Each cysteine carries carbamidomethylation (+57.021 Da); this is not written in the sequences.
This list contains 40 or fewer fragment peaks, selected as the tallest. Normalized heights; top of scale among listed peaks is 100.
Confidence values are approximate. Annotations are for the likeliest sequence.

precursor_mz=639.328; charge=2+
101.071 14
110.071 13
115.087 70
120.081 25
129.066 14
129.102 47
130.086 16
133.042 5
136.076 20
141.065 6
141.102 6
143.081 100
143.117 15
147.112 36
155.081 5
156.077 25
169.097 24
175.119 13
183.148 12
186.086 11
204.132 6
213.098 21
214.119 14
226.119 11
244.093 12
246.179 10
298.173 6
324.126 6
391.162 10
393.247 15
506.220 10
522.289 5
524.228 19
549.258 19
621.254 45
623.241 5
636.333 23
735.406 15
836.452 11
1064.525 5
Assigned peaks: 147.112 is y1 | 246.179 is y2 | 393.247 is y3 | 522.289 is y4 | 636.333 is y5 | 735.406 is y6 | 836.452 is y7 | 1064.525 is y10 | 143.081 is b2 | 214.119 is b3 | 129.102 is y1-18 | 130.086 is y1-17 | 115.087 is a2 | 101.071 is internal AG-28 | 129.066 is internal AG | 186.086 is internal AGG | 244.093 is internal NE | 391.162 is internal NEF | 120.081 is immonium F
Ranking:
#1 AAAGGNTVNEFVK [high]
Modifications: none
Intensity explained: 61%

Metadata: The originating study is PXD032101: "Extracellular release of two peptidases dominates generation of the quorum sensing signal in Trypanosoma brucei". Organism: Trypanosoma brucei. Recorded for this sample: material: culture supernatant (released proteins); medium: Creek's Minimal Medium without serum; time: stumpy form; extract: acetone-precipitated protein, in-gel trypsin digest. Cleavage enzyme: trypsin. What were the spectra measured on? Q Exactive.